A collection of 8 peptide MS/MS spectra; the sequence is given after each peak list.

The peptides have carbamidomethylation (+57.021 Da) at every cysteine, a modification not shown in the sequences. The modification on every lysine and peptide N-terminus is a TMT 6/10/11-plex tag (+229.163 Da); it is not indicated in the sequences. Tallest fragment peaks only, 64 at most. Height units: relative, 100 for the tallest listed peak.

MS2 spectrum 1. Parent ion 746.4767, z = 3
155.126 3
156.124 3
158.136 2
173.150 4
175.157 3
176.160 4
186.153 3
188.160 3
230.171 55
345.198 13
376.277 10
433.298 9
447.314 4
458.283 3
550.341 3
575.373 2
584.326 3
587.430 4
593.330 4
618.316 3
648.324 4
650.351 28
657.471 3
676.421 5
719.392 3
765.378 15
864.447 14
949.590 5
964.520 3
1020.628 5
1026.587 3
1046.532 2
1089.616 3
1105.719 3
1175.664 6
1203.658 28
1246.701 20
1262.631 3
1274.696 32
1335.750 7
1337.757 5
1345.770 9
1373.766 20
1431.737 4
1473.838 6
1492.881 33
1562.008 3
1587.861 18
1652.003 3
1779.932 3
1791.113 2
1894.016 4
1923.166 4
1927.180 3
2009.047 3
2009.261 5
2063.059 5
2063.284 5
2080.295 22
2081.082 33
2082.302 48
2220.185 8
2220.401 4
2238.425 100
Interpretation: KAYQALKATQAK
ID confidence: 90%
PTMs: only the fixed ones; Chemical formula: C91[13C]16H181N21[15N]4O25; Calculated mass: 2236.4079 Da; Explained intensity: 14%; Observed mass: 2236.408 Da
Peak labels:
- tag ion, 230.171
- y1, 376.277
- y2, 447.314
- y3, 575.373
- b1, 587.430
- y4, 676.421
- b4, 949.590
- b5, 1020.628
- b8, 1562.008
- b10, 1791.113

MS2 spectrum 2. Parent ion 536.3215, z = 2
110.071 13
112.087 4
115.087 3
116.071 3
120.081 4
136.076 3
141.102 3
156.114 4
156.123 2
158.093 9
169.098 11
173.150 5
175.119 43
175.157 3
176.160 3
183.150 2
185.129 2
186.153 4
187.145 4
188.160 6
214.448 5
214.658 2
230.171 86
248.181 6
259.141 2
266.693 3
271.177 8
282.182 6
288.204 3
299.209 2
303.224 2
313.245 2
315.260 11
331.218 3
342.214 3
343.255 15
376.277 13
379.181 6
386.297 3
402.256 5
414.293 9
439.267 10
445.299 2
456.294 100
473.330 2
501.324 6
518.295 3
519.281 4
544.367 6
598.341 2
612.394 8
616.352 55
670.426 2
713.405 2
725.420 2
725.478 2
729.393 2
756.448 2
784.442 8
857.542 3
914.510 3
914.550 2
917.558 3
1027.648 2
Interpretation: LASDPALR
ID confidence: 99%
PTMs: only the fixed ones; Chemical formula: C44[13C]4H83N12[15N]O14; Calculated mass: 1070.6287 Da; Explained intensity: 73%; Observed mass: 1070.628 Da
Peak labels:
- immonium R-NH3, 112.087
- int. PA-CO, 141.102
- y1-NH3, 158.093
- int. PA, 169.098
- y1, 175.119
- int. AL, 185.129
- tag ion, 230.171
- y2-NH3, 271.177
- int. PAL, 282.182
- y2, 288.204
- a1, 315.260
- y3-NH3, 342.214
- b1, 343.255
- a2, 386.297
- b2, 414.293
- y4-NH3, 439.267
- y4, 456.294
- a3, 473.330
- b3, 501.324
- b4-H2O, 598.341
- b4, 616.352
- b5, 713.405
- y7, 729.393
- a6, 756.448
- b6, 784.442

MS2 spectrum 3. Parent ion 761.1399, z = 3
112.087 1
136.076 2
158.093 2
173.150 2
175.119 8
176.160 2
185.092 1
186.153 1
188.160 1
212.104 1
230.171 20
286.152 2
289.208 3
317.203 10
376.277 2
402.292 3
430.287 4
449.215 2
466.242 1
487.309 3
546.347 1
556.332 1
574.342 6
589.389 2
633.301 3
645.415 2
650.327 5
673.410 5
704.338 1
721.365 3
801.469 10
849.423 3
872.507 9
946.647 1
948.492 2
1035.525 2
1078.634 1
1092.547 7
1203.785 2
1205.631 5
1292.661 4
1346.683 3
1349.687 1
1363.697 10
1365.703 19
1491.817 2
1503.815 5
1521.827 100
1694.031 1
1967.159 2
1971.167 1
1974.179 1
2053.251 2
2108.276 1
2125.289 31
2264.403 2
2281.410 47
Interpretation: GKGTFESGLKGGVK
ID confidence: 90%
PTMs: only the fixed ones; Chemical formula: C92[13C]16H181N21[15N]4O27; Calculated mass: 2280.3977 Da; Explained intensity: 20%; Observed mass: 2280.398 Da
Peak labels:
- tag ion, 230.171
- y1, 376.277
- y4, 589.389
- y5, 946.647
- b6, 1078.634
- y8, 1203.785
- prec, 2281.410

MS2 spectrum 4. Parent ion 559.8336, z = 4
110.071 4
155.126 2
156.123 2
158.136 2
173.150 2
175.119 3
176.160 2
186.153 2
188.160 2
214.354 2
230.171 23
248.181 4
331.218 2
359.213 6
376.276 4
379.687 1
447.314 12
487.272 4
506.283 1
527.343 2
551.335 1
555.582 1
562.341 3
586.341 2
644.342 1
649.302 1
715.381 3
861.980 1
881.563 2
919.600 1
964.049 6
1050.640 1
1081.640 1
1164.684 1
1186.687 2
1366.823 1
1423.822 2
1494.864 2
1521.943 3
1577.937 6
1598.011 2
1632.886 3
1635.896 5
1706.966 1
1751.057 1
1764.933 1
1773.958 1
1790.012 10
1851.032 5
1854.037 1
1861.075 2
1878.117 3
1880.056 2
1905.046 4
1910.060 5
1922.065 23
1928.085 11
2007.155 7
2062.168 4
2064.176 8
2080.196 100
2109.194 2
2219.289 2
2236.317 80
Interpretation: EQVEKNMKDAK
ID confidence: 90%
PTMs: only the fixed ones; Chemical formula: C86[13C]16H174N20[15N]4O28S; Calculated mass: 2235.3068 Da; Explained intensity: 40%; Observed mass: 2235.305 Da
Peak labels:
- tag ion, 230.171
- a1, 331.218
- b1, 359.213
- y1, 376.276
- y2, 447.314
- b2, 487.272
- prec-NH3 4+, 555.582
- y3, 562.341
- b3, 586.341
- b4, 715.381
- y4, 919.600
- y5, 1050.640
- y6, 1164.684
- b6, 1186.687
- y7, 1521.943
- b9, 1790.012
- y10, 1878.117
- prec, 2236.317

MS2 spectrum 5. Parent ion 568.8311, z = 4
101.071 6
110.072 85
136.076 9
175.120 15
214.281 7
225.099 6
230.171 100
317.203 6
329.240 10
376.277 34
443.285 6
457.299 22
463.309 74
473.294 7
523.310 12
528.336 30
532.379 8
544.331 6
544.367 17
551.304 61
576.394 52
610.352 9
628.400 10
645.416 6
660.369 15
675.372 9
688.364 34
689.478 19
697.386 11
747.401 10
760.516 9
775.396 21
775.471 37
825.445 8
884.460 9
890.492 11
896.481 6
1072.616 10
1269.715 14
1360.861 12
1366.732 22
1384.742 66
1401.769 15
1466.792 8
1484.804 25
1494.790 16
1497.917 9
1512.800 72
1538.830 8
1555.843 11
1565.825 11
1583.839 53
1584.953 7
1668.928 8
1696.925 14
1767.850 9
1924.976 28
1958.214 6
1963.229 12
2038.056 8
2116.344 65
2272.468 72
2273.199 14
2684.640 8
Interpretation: SAYHSHKDQALLSK
ID confidence: 99%
PTMs: only the fixed ones; Chemical formula: C93[13C]12H169N24[15N]3O28; Calculated mass: 2271.2944 Da; Explained intensity: 66%; Observed mass: 2271.295 Da
Peak labels:
- immonium Q, 101.071
- immonium H, 110.072
- immonium Y, 136.076
- int. HS, 225.099
- tag ion, 230.171
- b1, 317.203
- y1, 376.277
- y2, 463.309
- int. KD, 473.294
- a3, 523.310
- b3, 551.304
- y3, 576.394
- int. HKD, 610.352
- a4, 660.369
- b4, 688.364
- y4, 689.478
- int. SHKD, 697.386
- a5, 747.401
- y5, 760.516
- b5, 775.396
- b7, 1269.715
- y8, 1360.861
- b8-H2O, 1366.732
- b8, 1384.742
- a9, 1484.804
- b9-H2O, 1494.790
- y9, 1497.917
- b9, 1512.800
- a10, 1555.843
- b10-H2O, 1565.825
- b10, 1583.839
- y10, 1584.953
- a11, 1668.928
- b11, 1696.925

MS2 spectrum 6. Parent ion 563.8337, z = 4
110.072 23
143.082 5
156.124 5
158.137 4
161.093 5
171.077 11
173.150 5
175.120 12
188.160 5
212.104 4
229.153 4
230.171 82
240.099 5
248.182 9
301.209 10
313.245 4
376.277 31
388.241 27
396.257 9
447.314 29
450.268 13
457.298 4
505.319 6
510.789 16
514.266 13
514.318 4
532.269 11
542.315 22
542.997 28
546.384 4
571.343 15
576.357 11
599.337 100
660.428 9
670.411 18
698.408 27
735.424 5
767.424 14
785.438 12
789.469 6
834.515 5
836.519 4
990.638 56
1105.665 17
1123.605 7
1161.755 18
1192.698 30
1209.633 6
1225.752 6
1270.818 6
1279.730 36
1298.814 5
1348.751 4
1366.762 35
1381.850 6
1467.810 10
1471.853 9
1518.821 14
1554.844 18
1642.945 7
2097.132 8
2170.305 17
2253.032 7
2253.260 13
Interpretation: M[+15.9949]HILQKHTENVAK
ID confidence: 90%
PTMs: oxidation on M1; Chemical formula: C91[13C]12H173N24[15N]3O26S; Calculated mass: 2251.3079 Da; Explained intensity: 25%; Observed mass: 2251.306 Da
Peak labels:
- immonium H, 110.072
- tag ion, 230.171
- y1, 376.277
- y2, 447.314
- b2-CH4SO, 450.268
- b2, 514.266
- y3, 546.384
- y4, 660.428
- y5, 789.469
- b6-CH4SO, 1161.755
- b6, 1225.752
- b7-CH4SO, 1298.814
- b10-CH4SO, 1642.945

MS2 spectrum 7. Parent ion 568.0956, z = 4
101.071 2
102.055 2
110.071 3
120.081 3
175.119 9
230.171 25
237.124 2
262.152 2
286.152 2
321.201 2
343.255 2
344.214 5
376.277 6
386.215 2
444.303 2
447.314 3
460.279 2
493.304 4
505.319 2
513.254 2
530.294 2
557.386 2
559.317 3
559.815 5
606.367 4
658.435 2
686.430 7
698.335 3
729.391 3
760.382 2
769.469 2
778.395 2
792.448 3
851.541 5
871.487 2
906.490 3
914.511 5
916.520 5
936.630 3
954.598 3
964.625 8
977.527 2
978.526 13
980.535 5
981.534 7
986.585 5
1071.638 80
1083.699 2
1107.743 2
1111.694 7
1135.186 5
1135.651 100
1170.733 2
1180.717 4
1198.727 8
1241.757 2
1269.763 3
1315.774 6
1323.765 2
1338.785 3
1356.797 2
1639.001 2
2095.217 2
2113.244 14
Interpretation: MVHKPSGQIMAVKR
ID confidence: 90%
PTMs: only the fixed ones; Chemical formula: C92[13C]12H180N25[15N]3O23S2; Calculated mass: 2268.3531 Da; Explained intensity: 13%; Observed mass: 2268.353 Da
Peak labels:
- immonium Q, 101.071
- immonium H, 110.071
- y1, 175.119
- tag ion, 230.171
- b2, 460.279
- b4, 954.598
- prec 2+, 1135.186
- y10, 1315.774
- b8, 1323.765

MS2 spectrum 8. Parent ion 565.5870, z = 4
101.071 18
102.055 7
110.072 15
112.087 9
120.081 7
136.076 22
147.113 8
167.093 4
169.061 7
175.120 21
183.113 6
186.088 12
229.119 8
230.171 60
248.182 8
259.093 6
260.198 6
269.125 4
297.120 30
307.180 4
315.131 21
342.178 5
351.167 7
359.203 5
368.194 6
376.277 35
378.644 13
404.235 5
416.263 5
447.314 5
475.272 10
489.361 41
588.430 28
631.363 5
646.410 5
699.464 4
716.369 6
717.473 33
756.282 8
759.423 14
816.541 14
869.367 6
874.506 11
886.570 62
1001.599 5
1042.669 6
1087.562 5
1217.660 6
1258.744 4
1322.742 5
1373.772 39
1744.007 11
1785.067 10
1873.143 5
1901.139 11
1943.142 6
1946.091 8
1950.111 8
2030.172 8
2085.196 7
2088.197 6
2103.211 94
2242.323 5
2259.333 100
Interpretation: SSAPLKSEDLGKPSR
ID confidence: 99%
PTMs: only the fixed ones; Chemical formula: C90[13C]12H174N23[15N]3O30; Calculated mass: 2258.3203 Da; Explained intensity: 38%; Observed mass: 2258.319 Da
Peak labels:
- immonium E, 102.055
- immonium R-NH3, 112.087
- y1, 175.120
- tag ion, 230.171
- y3-NH3, 342.178
- y3, 359.203
- b2, 404.235
- b3, 475.272
- y6, 886.570
- y7, 1001.599
- b6, 1042.669
- b8, 1258.744
- b9, 1373.772
- y12, 1785.067
- a12, 1873.143
- b12, 1901.139
- y14, 1943.142
- prec, 2259.333

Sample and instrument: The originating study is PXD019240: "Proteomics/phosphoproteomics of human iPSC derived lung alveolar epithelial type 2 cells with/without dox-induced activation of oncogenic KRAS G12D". Sampled organism(s): Homo sapiens. Cleaved with trypsin. Instrument = Q Exactive HF-X. Charge deconvolution was applied to those fragments whose charge was readable.